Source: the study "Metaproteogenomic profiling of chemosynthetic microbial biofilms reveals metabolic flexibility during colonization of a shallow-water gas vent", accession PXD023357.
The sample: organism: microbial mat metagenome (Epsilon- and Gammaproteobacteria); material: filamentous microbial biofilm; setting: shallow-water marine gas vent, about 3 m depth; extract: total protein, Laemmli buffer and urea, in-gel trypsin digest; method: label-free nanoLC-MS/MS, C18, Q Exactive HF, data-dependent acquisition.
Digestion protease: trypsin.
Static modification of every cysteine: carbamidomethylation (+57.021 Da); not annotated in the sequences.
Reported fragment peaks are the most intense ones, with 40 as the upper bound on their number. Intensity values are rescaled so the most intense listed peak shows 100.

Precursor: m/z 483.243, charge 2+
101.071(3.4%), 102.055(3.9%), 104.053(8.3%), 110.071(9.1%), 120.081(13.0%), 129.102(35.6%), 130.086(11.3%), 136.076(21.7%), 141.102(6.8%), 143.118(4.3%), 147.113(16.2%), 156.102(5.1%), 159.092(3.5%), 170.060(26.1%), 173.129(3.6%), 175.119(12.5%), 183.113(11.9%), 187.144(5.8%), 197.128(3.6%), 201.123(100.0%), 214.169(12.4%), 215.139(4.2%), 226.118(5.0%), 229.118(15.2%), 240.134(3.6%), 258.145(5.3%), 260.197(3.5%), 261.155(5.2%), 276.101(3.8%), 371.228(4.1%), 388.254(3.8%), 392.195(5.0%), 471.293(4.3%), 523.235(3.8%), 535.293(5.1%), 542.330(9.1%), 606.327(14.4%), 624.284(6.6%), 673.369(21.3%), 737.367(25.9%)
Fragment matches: 147.113 (y1); 260.197 (y2); 388.254 (y3); 535.293 (y4); 606.327 (y5); 737.367 (y6); 229.118 (b2); 129.102 (y1-H2O); 130.086 (y1-NH3); 371.228 (y3-NH3); 471.293 (y4-CH4SO); 542.330 (y5-CH4SO); 673.369 (y6-CH4SO); 201.123 (a2); 276.101 (internal M[Oxidation]Q); 101.071 (imm Q); 104.053 (imm M)
Peptide: DIMAM[Oxidation]QLK, probability 99%
Modifications: oxidation on M5
Molecular formula: C40H72N10O13S2
Share of listed intensity explained: 61%
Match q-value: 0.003
Measured neutral mass: 964.471 Da
Order not fixed by the main ion series: D1-I2